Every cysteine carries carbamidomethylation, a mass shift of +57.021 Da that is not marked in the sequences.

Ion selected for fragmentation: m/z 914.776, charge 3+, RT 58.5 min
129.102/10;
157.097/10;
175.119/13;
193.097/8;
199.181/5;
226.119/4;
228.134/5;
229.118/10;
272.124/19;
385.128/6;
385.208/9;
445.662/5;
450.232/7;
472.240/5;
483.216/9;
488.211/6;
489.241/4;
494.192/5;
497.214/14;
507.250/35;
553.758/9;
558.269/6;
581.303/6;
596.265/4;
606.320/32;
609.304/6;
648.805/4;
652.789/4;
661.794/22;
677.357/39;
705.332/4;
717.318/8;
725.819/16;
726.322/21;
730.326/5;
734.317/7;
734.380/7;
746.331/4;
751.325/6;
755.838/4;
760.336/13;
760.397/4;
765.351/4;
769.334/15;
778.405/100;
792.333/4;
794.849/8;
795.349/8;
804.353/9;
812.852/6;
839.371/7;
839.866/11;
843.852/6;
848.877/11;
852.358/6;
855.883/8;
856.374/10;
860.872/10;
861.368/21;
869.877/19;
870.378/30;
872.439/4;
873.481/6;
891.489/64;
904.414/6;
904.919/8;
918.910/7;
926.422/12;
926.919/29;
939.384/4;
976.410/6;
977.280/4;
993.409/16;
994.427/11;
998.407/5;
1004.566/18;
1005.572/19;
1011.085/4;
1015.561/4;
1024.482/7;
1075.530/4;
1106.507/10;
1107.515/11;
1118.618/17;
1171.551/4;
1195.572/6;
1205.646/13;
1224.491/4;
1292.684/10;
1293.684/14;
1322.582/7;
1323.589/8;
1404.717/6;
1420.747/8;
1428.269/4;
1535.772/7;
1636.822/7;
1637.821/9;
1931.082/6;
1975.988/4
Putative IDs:
1) [+43.0058]-LDLSHCSHLTDQSSNLLTAVGSSTR (very high, 99%)
Explained intensity: 74%
Protein match: Lysine-specific demethylase 2A (KDM2A, Q9Y2K7)
Residues: 1069-1093
Precursor neutral mass: 2741.306 Da
Residues whose order the peaks leave open: S22-T24
Matched peaks: 129.102 a1; 157.097 b1; 175.119 y1; 228.134 internal NL; 229.118 internal DL; 272.124 b2; 385.128 internal SHC; 385.208 b3; 450.232 y4; 472.240 b4; 488.211 b8-H2O(2+); 489.241 y5-H2O; 497.214 b8(2+); 507.250 y5; 553.758 b9(2+); 581.303 a5; 606.320 y6; 609.304 b5; 652.789 b11-H2O(2+); 661.794 b11(2+); 677.357 y7; 717.318 b12-NH3(2+); 725.819 b12(2+); 726.322 b12(2+) iso1; 751.325 b6-H2O; 760.336 b13-H2O(2+); 760.397 y8-H2O; 769.334 b6; 778.405 y8; 804.353 b14-NH3(2+); 812.852 b14(2+); 856.374 b7; 860.872 b15-H2O(2+); 861.368 b15-NH3(2+); 869.877 b15(2+); 870.378 b15(2+) iso1; 873.481 y9-H2O; 891.489 y9; 926.422 b16(2+); 993.409 b8; 1004.566 y10; 1005.572 y10 iso1; 1024.482 b18-H2O(2+); 1106.507 b9; 1107.515 b9 iso1; 1118.618 y11; 1205.646 y12; 1292.684 y13; 1293.684 y13 iso1; 1322.582 b11; 1323.589 b11 iso1; 1420.747 y14; 1535.772 y15; 1636.822 y16; 1637.821 y16 iso1

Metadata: Sample species: Homo sapiens. Conditions of this sample: clinical group: histologically normal; time: adult; material: CD4+ T cells; extract: basic reversed-phase peptide fractionation; method: basic reversed-phase fractionation, LTQ Orbitrap Elite; fraction: 17. Peptides were produced with trypsin as the protease. Dissociation method: HCD.